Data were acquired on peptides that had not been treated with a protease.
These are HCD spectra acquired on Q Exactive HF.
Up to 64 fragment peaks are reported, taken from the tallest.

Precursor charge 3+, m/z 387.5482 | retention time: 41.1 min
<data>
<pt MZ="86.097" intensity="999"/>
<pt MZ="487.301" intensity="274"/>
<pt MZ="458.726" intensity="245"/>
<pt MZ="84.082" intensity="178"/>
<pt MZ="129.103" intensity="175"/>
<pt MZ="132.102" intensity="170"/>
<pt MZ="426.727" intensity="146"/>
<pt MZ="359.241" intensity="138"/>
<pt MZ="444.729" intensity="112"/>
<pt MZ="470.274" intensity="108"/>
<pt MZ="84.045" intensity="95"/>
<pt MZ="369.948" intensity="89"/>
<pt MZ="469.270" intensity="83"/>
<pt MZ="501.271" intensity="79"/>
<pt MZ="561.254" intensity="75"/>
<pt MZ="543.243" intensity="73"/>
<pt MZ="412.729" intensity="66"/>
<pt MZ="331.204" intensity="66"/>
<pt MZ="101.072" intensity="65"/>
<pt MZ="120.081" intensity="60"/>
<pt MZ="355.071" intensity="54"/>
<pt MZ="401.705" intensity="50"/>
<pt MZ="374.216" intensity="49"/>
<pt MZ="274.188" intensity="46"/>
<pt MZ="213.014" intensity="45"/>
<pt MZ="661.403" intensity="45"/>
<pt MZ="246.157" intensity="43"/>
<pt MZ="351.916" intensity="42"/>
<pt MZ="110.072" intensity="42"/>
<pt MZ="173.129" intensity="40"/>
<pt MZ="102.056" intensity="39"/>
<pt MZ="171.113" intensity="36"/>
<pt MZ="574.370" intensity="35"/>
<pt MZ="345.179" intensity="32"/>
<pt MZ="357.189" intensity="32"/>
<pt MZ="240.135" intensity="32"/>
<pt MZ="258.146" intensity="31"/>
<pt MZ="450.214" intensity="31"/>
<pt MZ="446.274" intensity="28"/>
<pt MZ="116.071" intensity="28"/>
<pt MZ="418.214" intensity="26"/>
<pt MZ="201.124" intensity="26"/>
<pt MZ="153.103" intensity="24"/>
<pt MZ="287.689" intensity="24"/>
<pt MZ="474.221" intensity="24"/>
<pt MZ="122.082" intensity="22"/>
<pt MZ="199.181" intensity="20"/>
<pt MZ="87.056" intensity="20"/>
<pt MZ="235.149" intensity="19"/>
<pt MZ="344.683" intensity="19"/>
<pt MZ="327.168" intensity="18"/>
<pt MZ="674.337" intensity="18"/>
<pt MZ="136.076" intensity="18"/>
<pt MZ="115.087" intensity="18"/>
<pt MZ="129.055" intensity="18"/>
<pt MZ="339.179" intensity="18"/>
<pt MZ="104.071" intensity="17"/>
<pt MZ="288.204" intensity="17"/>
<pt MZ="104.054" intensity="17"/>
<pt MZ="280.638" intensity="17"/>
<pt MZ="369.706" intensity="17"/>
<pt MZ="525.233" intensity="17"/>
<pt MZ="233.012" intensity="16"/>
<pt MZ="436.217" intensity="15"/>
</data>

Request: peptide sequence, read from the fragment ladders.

Given a precursor m/z of 387.5482 and a charge of 3+, the neutral mass equals 1159.623 Da.

Start at 19.018 (water plus a proton) and follow the y series from the C-terminus:
y1 132.102: +113.084 = L/I
y2 288.204: +156.102 = R
y3 359.241: +71.037 = A
y4 487.301: +128.060 = Q
Taking the last y ion from MH+ leaves 673.33 = a gap, not read here

b series from the N-terminal end, starting value H+ (1.007):
b2 258.146: +257.139 = a gap that may be E + K, or R + T (this step gives no order)
b3 345.179: +87.033 = S
b4 474.221: +129.042 = E
b5 561.254: +87.033 = S
b6 674.337: +113.083 = L/I

The steps fix {257.139}SESLQARL, where a mass stands for residues that they leave open. Leu and Ile weigh the same, so both are written L.

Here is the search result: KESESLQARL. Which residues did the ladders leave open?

KE weighs 257.138, for the gap of 257.139.
The peptide's calculated mass is 1159.620 Da.

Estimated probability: 0.99
Explained peaks: 84.045: immonium E-H2O, 84.082: immonium K-NH3, 86.097: immonium L/I, 101.072: immonium Q, 102.056: immonium E, 132.102: y1, 173.129: internal-SL-CO, 201.124: internal-SL, 240.135: b2-H2O, 258.146: b2, 288.204: y2, 327.168: b3-H2O, 345.179: b3, 359.241: y3, 401.705: b7++, 470.274: y4-NH3, 474.221: b4, 487.301: y4, 543.243: b5-H2O, 561.254: b5, 674.337: b6